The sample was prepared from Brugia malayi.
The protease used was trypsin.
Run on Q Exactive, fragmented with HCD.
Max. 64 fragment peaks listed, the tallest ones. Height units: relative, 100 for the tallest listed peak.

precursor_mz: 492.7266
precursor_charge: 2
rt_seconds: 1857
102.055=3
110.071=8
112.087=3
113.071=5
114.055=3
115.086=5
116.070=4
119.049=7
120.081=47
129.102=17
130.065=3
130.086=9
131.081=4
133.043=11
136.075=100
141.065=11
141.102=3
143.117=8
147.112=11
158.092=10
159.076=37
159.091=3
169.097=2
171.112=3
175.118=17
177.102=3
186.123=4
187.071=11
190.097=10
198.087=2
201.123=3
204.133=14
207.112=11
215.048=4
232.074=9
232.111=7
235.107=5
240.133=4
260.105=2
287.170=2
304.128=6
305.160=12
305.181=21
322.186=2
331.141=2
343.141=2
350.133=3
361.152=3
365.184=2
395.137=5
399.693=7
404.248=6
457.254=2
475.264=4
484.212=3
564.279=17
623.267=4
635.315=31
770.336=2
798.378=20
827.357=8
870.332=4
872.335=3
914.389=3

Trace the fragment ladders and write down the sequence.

Converting the precursor at m/z 492.7266 (2+) to neutral mass gives 983.439 Da.

For the y series, read from the C-terminus and start from water plus a proton (19.018):
y1 147.112: +128.094 = K
y2 204.133: +57.021 = G
y3 305.181: +101.048 = T
y4 404.248: +99.067 = V
y5 564.279: +160.031 = C(+57.02)
y6 635.315: +71.036 = A
y7 798.378: +163.063 = Y
Subtracting the last y ion from MH+: 186.07 = perhaps W, or A + D, or E + G (order unknown)

b series, read from the N-terminus, beginning at a proton (1.007):
b 187.071: +186.064 = perhaps W, or A + D, or E + G (order unknown)
b 350.133: +163.062 = Y

What the steps support is [186.064 Da]YAC[Carbamidomethyl]VTGK; they leave the rest open.

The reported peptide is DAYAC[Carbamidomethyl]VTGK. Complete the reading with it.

186.064 Da is DA, whose residues add up to 186.064.
Calculated mass 983.438 Da; observed 983.439 Da.

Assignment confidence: 0.99
Fragment annotation:
136.075 Imm-Y
159.076 a2
635.315 y6
305.181 y3
798.378 y7
564.279 y5
129.102 y1-H2O
204.133 y2
187.071 b2
207.112 AY-CO internal
133.043 Imm-C(cam)
147.112 y1
232.074 AC[Carbamidomethyl] internal
130.086 y1-NH3
232.111 C[Carbamidomethyl]V-CO internal
399.693 y7(2+)
404.248 y4
235.107 AY internal
395.137 YAC[Carbamidomethyl] internal
186.123 y2-H2O
201.123 VT internal
350.133 b3
484.212 p-NH3(2+)
361.152 C[Carbamidomethyl]VT internal
331.141 AC[Carbamidomethyl]V internal
343.141 C[Carbamidomethyl]VT-H2O internal
260.105 C[Carbamidomethyl]V internal
287.170 y3-H2O